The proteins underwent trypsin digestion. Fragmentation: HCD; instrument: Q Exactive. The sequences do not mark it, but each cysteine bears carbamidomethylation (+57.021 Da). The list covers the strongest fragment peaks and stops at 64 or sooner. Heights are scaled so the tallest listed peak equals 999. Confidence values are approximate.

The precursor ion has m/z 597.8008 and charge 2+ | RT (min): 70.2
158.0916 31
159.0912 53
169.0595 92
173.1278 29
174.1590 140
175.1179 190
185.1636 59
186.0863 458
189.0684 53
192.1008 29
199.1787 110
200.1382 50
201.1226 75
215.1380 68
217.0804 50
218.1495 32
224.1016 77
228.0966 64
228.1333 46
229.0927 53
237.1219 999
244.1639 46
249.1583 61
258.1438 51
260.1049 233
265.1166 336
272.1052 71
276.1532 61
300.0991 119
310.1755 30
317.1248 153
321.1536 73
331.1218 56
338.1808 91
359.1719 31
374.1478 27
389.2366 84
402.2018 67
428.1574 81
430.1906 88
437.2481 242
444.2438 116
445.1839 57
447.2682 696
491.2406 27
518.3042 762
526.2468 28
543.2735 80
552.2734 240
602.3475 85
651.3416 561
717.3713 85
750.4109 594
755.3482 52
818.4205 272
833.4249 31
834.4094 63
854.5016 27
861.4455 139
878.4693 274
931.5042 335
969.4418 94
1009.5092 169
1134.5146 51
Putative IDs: {"ANMQVVDVYR": 0.99}
Formula: C51H83N15O16S; Error: +0.6 ppm; Backbone bonds with an ion: 8 of 9; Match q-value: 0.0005; Order not shown by the fragments: A1-N2
Ion assignments:
158.0916 → a_2
169.0595 → b_2-NH3
175.1179 → y_1
186.0863 → b_2
300.0991 → b_3-NH3
317.1248 → b_3
321.1536 → y_2-NH3
338.1808 → y_2
359.1719 → internal-MQV
374.1478 → internal-NMQ
428.1574 → b_4-NH3
437.2481 → y_3
445.1839 → b_4
526.2468 → b_5-H2O
552.2734 → y_4
651.3416 → y_5
750.4109 → y_6
861.4455 → y_7-NH3
878.4693 → y_7
1009.5092 → y_8